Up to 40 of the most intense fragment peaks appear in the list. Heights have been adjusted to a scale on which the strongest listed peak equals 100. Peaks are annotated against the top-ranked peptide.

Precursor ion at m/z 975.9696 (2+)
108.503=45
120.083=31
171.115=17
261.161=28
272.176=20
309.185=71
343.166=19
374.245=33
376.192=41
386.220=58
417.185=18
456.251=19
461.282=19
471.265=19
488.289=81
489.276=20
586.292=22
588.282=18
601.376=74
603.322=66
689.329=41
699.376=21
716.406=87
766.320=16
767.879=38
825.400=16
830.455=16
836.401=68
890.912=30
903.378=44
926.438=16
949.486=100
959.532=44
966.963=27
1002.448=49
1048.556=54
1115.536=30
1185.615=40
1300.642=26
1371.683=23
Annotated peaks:
| m/z | ion |
|---|---|
| 949.486 | y8 |
| 836.401 | y7 |
| 386.220 | y3 |
| 1048.556 | y9 |
| 1002.448 | b9 |
| 903.378 | b8 |
| 689.329 | y6 |
| 1185.615 | y10 |
| 767.879 | y13^2 |
| 120.083 | immonium F |
| 1115.536 | b10 |
| 890.912 | y15^2 |
| 261.161 | int(IF) |
| 966.963 | parent-H2O^2 |
| 1300.642 | y11 |
| 1371.683 | y12 |
| 272.176 | y2 |
| 461.282 | int(VIFT) |
| 588.282 | y5 |
| 417.185 | b4 |
| 171.115 | b2 |
| 926.438 | y16^2 |
| 825.400 | y14^2 |
| 766.320 | b7 |
Ranked matches:
1. VAMDYADHVIFTSDNPR (0.99)
Elemental formula: C85H127N23O28S
Calculated monoisotopic mass: 1949.8942 Da
Mass error: +15.6 ppm
Matched intensity: 55%
Backbone bonds with an ion: 14 of 16
Protein: UDP-N-acetylmuramoyl-L-alanyl-D-glutamate--2,6-diaminopimelate ligase (murE, A0A7Z8CWH6)
Protein positions: 396-412
Protein's organism: Carnobacterium divergens
Precursor neutral mass: 1949.925 Da
Residues whose order the peaks leave open: S13-D14, P16-R17

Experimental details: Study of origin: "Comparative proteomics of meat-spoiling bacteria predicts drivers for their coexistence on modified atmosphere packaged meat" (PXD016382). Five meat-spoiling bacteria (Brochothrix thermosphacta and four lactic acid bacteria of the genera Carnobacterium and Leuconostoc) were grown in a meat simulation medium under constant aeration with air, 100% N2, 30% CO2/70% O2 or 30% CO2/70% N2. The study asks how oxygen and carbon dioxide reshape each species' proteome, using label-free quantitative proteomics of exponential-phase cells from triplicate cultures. Experimental condition: material: bacterial cells; medium: meat simulation medium; time: exponential growth phase. enzyme=trypsin. Acquisition: HCD on Q Exactive HF-X.